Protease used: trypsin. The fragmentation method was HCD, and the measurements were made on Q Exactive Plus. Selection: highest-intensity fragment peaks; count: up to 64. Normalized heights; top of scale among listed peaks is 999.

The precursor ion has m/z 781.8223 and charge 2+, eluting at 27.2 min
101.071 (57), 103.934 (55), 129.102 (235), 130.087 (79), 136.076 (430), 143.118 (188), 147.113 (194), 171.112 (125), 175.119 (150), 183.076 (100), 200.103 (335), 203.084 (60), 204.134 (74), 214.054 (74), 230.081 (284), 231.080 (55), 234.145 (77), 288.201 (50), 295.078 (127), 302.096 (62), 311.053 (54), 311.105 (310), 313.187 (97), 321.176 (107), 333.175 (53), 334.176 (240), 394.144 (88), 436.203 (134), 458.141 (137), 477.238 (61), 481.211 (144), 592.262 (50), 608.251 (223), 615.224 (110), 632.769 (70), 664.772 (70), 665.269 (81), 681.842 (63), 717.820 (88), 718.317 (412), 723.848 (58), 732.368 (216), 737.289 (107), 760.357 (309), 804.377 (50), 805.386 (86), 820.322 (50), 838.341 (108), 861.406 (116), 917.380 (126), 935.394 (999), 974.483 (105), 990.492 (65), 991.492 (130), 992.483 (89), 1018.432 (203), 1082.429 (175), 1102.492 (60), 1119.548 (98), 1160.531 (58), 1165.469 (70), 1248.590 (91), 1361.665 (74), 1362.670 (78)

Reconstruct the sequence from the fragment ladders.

Precursor record: m/z 781.8223 | charge 2+ | neutral mass 1561.630 Da.

We read the y series from the C-terminus, starting from water plus a proton (19.018):
y1 147.113: +128.095 = K
y2 234.145: +87.032 = S
y3 321.176: +87.031 = S
y4 436.203: +115.027 = D
y6 608.251: +172.048 = maybe D + G; order not shown
y7 737.289: +129.038 = E
y8 838.341: +101.052 = T
y9 935.394: +97.053 = P
y10 1082.429: +147.035 = M(+15.99)
From the final y ion to the full peptide (MH+): 480.21 = residues not identified by this step

b ladder from the N-terminus, baseline proton = 1.007:
b2 171.112: +170.105 = maybe A + V, or G + L/I; order not shown
b3 334.176: +163.064 = Y
b4 481.211: +147.035 = M(+15.99)

Sequence with mass gaps: {170.105}YM(ox)M(ox)PTE{172.048}DSSK.

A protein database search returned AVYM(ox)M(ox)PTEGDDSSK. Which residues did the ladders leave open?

- AV: calculated 170.106, observed 170.105
- GD: calculated 172.048, observed 172.048
Total: 1561.628 Da calculated, 1561.630 Da from the precursor.

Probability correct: 99%
Labelled peaks:
- y1, 147.113
- y2, 234.145
- y3, 321.176
- y4, 436.203
- y6, 608.251
- y7, 737.289
- y8, 838.341
- y9, 935.394
- y10, 1082.429
- b2, 171.112
- b3, 334.176
- b4, 481.211
- y1-H2O, 129.102
- y1-NH3, 130.087
- y9-H2O, 917.380
- y10-CH4SO, 1018.432
- y11-CH4SO, 1165.469
- a2, 143.118
- EGD internal, 302.096
- YM(ox)M(ox) internal, 458.141
- PTEGDD internal, 615.224
- imm. Y, 136.076